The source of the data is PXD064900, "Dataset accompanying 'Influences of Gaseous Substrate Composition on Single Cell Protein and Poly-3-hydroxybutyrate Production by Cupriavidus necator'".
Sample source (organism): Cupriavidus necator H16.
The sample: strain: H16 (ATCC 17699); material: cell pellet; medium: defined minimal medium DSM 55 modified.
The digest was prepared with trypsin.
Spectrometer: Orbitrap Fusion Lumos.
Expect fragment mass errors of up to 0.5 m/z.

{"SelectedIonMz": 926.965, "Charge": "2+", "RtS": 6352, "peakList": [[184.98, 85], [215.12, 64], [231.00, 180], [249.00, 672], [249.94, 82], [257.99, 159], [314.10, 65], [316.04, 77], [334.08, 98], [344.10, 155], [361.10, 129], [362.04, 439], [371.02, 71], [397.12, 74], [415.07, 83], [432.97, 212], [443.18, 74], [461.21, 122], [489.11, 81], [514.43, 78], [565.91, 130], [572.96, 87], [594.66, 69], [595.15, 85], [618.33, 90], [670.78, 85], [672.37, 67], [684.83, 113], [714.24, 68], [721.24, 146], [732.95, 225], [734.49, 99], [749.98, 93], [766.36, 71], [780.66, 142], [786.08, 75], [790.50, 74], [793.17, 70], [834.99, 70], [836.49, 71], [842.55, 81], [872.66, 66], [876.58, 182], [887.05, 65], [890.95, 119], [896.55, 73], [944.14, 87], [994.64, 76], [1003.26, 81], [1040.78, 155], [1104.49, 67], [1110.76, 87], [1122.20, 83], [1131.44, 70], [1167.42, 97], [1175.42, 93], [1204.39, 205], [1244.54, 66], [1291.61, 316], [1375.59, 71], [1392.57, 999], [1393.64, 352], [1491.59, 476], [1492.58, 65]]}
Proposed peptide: M[Oxidation]TIVTSGSDDVIEQITK (firm, 99%)
Mods: oxidation on M1; Monoisotopic mass: 1851.9136 Da; Source protein: Acetolactate synthase small subunit (ilvH, Q0KCU3); Position in protein: 46-62; Protein's organism: Cupriavidus necator; Precursor neutral mass: 1851.915 Da; Residues whose order the peaks leave open: M1-T2, G7-S8, D9-I12, I15-K17
Interpreted peaks: y3 (361.10) | y4 (489.11) | y5 (618.33) | y11 (1204.39) | y12 (1291.61) | y13 (1392.57) | y14 (1491.59) | b2 (249.00) | b3 (362.04) | b4 (461.21) | b8 (793.17) | b14 (1492.58) | y6-NH3 (714.24) | y13-NH3 (1375.59) | b4-H2O (443.18) | b11-H2O (1104.49) | a3 (334.08) | b2-H2O or y2-NH3 (231.00) | b3-H2O or y3-NH3 (344.10) | y13+i (1393.64)